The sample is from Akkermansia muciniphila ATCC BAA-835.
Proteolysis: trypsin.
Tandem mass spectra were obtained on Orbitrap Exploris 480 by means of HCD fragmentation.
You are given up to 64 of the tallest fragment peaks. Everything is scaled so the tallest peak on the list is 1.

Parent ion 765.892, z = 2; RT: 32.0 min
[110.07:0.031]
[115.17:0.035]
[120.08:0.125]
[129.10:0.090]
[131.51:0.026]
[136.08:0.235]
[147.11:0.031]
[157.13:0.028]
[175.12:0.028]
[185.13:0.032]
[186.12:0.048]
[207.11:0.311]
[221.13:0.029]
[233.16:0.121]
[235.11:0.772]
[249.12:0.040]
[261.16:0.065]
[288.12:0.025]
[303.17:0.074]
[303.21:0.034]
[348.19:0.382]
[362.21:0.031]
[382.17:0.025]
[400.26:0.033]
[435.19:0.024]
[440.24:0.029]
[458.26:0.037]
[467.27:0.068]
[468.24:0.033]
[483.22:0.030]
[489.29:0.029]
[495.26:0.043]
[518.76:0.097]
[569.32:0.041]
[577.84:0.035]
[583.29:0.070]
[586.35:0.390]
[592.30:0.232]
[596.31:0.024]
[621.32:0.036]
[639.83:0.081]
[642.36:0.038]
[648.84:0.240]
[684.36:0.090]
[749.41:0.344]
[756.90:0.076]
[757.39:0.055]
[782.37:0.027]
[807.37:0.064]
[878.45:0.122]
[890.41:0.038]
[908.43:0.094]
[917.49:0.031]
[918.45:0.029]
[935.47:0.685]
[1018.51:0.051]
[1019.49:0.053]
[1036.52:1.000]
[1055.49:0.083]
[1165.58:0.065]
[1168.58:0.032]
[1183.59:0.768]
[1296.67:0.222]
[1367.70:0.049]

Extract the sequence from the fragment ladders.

Neutral precursor mass: 1529.769 Da, from m/z 765.892 at charge 2+.

From a start of water plus a proton (19.018), the y ions read from the C-terminal end:
y1 147.11: +128.09 = K
y2 303.21: +156.10 = R
y3 489.29: +186.08 = W
y4 586.35: +97.06 = P
y5 749.41: +163.06 = Y
y6 878.45: +129.04 = E
y7 935.47: +57.02 = G
y8 1036.52: +101.05 = T
y9 1183.59: +147.07 = F
y10 1296.67: +113.08 = L/I
y11 1367.70: +71.03 = A
Whole peptide (MH+) minus the last y ion: 163.08 = Y

Series: b; read from: N-terminus; start: a proton (1.007):
b2 235.11: +234.10 = perhaps A + Y, or F + S, or H + P (order unknown)
b3 348.19: +113.08 = L/I
b4 495.26: +147.07 = F
b5 596.31: +101.05 = T
b? 782.37: +186.06 = perhaps W, or A + D, or E + G (order unknown)

The sequence assigned to this spectrum is YALFTGEYPWRK, and its computed mass is 1529.767 Da. Telling L from I takes more than these masses.

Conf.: very high, 99%
Fragment assignments: 147.11 y(1), 303.21 y(2), 489.29 y(3), 586.35 y(4), 749.41 y(5), 878.45 y(6), 935.47 y(7), 468.24 y(7)^2, 1036.52 y(8), 518.76 y(8)^2, 1183.59 y(9), 592.30 y(9)^2, 1296.67 y(10), 648.84 y(10)^2, 1367.70 y(11), 684.36 y(11)^2, 235.11 b(2), 348.19 b(3), 495.26 b(4), 596.31 b(5), 782.37 b(7), 129.10 y(1)-H2O, 569.32 y(4)-NH3, 918.45 y(7)-NH3, 1018.51 y(8)-H2O, 1019.49 y(8)-NH3, 1165.58 y(9)-H2O, 583.29 y(9)-H2O^2, 639.83 y(10)-H2O^2, 207.11 a(2), 467.27 a(4), 157.13 int(AL-CO), 185.13 int(AL), 221.13 int(FT-CO), 233.16 int(LF-CO), 249.12 int(FT), 261.16 int(LF), 288.12 int(TGE), 362.21 int(LFT), 435.19 int(FTGE), 440.24 int(PWR), 120.08 imm F, 136.08 imm Y